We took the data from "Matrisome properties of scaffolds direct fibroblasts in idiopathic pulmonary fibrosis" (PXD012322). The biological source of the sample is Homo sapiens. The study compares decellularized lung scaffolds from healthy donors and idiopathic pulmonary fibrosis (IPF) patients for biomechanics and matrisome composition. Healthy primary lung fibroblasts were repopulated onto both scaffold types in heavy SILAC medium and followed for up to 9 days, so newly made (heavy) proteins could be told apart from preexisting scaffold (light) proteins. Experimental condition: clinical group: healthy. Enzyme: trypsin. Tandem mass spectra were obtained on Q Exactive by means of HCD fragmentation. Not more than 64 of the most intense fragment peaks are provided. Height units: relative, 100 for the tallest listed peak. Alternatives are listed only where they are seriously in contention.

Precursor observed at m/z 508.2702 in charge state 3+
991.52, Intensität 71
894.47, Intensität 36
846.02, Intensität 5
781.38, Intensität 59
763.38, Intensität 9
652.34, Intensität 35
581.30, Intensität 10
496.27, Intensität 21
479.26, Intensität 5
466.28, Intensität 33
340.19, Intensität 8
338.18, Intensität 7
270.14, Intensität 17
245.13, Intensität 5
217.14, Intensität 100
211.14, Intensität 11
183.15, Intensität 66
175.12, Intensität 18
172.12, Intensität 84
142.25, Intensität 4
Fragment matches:
| m/z | ion |
|---|---|
| 175.12 | y1 |
| 183.15 | int LP-CO |
| 211.14 | int LP |
| 217.14 | a2 |
| 245.13 | b2 |
| 338.18 | y2 |
| 340.19 | int PIE |
| 466.28 | y3 |
| 496.27 | y8++ |
| 581.30 | y4 |
| 652.34 | y5 |
| 763.38 | y6-H2O |
| 781.38 | y6 |
| 894.47 | y7 |
| 991.52 | y8 |
Candidate sequences:
1. MISSLPIEADKYR (prob. 99%)
Formula: C67H111N17O21S | Calculated monoisotopic mass: 1521.7861 Da | Intensity explained: 81% | Cleavages seen: 9 of 12 | Protein match: Collagen alpha-6(VI) chain (COL6A6, A6NMZ7) | Protein's organism: Homo sapiens | Order not fixed by the main ion series: M1-I2, S3-L5